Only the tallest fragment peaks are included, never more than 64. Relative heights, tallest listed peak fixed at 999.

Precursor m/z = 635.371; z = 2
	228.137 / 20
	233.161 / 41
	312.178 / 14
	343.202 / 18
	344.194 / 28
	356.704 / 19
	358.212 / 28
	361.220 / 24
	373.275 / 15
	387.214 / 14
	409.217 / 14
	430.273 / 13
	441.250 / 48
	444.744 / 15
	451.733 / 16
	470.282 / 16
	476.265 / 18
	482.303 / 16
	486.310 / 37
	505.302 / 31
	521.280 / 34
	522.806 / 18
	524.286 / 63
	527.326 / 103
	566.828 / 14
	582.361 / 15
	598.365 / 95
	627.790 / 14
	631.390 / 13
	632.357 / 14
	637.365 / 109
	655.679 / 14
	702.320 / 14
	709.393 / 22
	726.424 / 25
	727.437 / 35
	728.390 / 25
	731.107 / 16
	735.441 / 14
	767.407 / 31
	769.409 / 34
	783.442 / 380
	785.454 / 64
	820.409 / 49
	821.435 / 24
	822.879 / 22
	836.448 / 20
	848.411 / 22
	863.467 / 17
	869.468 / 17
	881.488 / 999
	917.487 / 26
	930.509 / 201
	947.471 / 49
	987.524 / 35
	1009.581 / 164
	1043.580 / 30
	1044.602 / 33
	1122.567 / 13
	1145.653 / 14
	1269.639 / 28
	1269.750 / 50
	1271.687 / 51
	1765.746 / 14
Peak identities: 361.220 (y3 +SVR), 524.286 (y4 +Y), 637.365 (y5 +I), 881.488 (y7 +PF), 441.250 (y7 2+), 1009.581 (y8 +K), 505.302 (y8 2+), 486.310 (b4), 344.194 (y3-NH3), 767.407 (y6-NH3), 863.467 (y7-H2O), 233.161 (a2), 358.212 (internal-PFI), 521.280 (internal-PFIY)
Sequences that fit:
1. FLKPFIYSVR, 99%
Modifications: none; Chemical formula: C64H96N14O13; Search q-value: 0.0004; From protein: Collagen alpha-5(VI) chain (Col6a5, A6H584); Position in protein: 2185-2194; Organism: Mus musculus; Precursor neutral mass: 1268.727 Da; Stretches of unproven order: F1-L2, S8-R10

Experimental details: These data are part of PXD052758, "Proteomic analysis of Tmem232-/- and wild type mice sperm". Derived from Mus musculus. Protein digestion was performed with trypsin. The mass spectrometer used for acquisition was timsTOF Pro. Processing: isotope clusters collapsed and converted to charge 1; other peaks left as measured.